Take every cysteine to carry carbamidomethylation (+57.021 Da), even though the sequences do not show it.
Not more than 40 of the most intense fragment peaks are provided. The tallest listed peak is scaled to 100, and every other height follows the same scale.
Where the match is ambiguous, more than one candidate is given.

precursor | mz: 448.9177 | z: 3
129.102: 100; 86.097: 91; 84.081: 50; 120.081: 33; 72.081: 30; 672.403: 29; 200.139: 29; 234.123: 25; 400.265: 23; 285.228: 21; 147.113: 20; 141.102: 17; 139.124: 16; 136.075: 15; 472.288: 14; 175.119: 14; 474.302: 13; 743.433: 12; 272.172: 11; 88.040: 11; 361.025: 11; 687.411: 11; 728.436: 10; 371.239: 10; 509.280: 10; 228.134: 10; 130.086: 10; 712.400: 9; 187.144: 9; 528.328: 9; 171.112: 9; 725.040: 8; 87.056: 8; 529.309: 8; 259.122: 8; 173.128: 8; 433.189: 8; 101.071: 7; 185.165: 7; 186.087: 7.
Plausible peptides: {"NFGIGQSIQPKR": "90%"}
Modifications: none; Calculated monoisotopic mass: 1343.7310 Da; Error: +0.2 ppm; Backbone bonds with an ion: 4 of 11; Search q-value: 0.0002; Observed mass: 1343.731 Da; Order not fixed by the main ion series: N1-Q6, S7-I8, P10-K11
Fragment matches:
129.102: 100 <?>; 86.097: 91 <immonium L/I>; 84.081: 50 <immonium K-NH3>; 120.081: 33 <immonium F>; 72.081: 30 <?>; 672.403: 29 <?>; 200.139: 29 <?>; 234.123: 25 <a2>; 400.265: 23 <y3>; 285.228: 21 <?>; 147.113: 20 <?>; 141.102: 17 <?>; 139.124: 16 <?>; 136.075: 15 <?>; 472.288: 14 <?>; 175.119: 14 <y1>; 474.302: 13 <?>; 743.433: 12 <?>; 272.172: 11 <?>; 88.040: 11 <?>; 361.025: 11 <?>; 687.411: 11 <?>; 728.436: 10 <y6>; 371.239: 10 <?>; 509.280: 10 <?>; 228.134: 10 <GIG internal>; 130.086: 10 <?>; 712.400: 9 <?>; 187.144: 9 <?>; 528.328: 9 <y4>; 171.112: 9 <?>; 725.040: 8 <?>; 87.056: 8 <a1>; 529.309: 8 <?>; 259.122: 8 <?>; 173.128: 8 <?>; 433.189: 8 <?>; 101.071: 7 <immonium Q>; 185.165: 7 <?>; 186.087: 7 <?>.

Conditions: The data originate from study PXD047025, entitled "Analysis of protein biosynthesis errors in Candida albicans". Species sampled: Candida albicans. Sample details: strain: T0; genotype: wild type; material: cells; medium: YPD; time: exponential phase (OD 1.0-1.5). Cleaved with trypsin. What were the spectra measured on? Q Exactive.